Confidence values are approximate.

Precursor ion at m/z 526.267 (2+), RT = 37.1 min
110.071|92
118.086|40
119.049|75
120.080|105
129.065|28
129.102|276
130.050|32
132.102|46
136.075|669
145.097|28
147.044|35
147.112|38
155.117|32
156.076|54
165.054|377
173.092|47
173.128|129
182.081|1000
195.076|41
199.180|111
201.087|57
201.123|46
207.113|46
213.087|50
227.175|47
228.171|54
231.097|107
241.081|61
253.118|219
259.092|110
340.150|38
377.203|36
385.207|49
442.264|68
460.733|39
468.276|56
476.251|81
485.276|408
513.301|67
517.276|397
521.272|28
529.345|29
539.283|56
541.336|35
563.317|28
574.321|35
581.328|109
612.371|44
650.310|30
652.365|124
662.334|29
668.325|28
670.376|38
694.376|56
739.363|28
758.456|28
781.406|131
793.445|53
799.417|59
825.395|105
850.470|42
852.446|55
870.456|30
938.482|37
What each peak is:
136.075 → Imm-Y
173.092 → internal AE-CO
182.081 → y_1
201.087 → internal AE
228.171 → internal VK
231.097 → a_2
241.081 → b_2-H2O
253.118 → y_2
259.092 → b_2
340.150 → b_3-H2O
385.207 → internal IAEA
442.264 → internal KIAE
581.328 → b_5-H2O
652.365 → b_6-H2O
670.376 → b_6
694.376 → y_6
781.406 → b_7-H2O
793.445 → y_7
799.417 → b_7
852.446 → b_8-H2O
870.456 → b_8
Ranked matches:
  EEVKIAEAY | 99%
Modified residues: none
Chemical formula: C47H74N10O17
Matched intensity: 48%
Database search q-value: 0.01
Protein: ADP-ribosylation factor-binding protein GGA1 (GGA1, Q9UJY5)
Location: 128-136
Protein's organism: Homo sapiens
Observed mass: 1050.519 Da
Stretches of unproven order: K4-A6

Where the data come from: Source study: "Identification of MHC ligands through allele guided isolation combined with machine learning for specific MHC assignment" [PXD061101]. The specimen is from Homo sapiens. The sample: strain: LP-1; material: cell line MHC class I immunopeptides; extract: 20% acetonitrile C18 elution. Digestion protocol: none (no protease). Acquired on Q Exactive with HCD.